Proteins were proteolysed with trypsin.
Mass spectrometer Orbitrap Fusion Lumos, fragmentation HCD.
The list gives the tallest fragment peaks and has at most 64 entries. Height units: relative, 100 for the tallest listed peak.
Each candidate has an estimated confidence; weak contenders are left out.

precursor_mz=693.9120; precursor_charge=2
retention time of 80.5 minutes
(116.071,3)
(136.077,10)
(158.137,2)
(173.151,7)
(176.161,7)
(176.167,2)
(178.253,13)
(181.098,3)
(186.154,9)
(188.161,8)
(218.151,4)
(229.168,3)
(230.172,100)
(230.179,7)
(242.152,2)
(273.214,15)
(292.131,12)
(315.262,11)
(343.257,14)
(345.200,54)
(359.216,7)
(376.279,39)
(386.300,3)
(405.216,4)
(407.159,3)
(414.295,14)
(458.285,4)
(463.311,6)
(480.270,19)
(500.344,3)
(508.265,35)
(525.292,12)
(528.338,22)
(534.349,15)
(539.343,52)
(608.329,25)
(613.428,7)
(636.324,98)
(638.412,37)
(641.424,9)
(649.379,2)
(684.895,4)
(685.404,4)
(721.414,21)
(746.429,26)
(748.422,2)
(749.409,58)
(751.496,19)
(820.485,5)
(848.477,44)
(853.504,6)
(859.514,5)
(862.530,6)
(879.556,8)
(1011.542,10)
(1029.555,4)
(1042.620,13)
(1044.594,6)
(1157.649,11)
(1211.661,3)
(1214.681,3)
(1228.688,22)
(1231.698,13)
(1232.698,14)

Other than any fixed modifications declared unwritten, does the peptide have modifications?
Yes. Modification list: a TMT 6/10/11-plex tag on the N-terminus and a TMT 6/10/11-plex tag on K7.

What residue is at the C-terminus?
Lysine, symbol K.

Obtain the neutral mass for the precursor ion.
A neutral mass of 1385.809 Da follows from (m/z − 1.00728) × 2.

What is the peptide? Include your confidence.
- (+229.16)-DYQIVYK(+229.16), 0.99

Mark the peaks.
immonium Y at 136.077; intact tag at 230.172; int QI at 242.152; int YQ at 292.131; b1 at 345.200; y1 at 376.279; int YQI at 405.216; a2 at 480.270; b2 at 508.265; y2 at 539.343; a3 at 608.329; b3 at 636.324; y3 at 638.412; precursor-17^2 at 685.404; a4 at 721.414; b4 at 749.409; y4 at 751.496; a5 at 820.485; b5 at 848.477; y5-17 at 862.530; y5 at 879.556; b6 at 1011.542; y6 at 1042.620
Another precursor seems to contribute: (+229.16)-LANLPDASK(+229.16) [z=2] - b2 at 414.295; y2 at 463.311; b3 at 528.338; y3 at 534.349; b4 at 641.424; y4 at 649.379; y5 at 746.429; b6 at 853.504; y6 at 859.514; y8 at 1044.594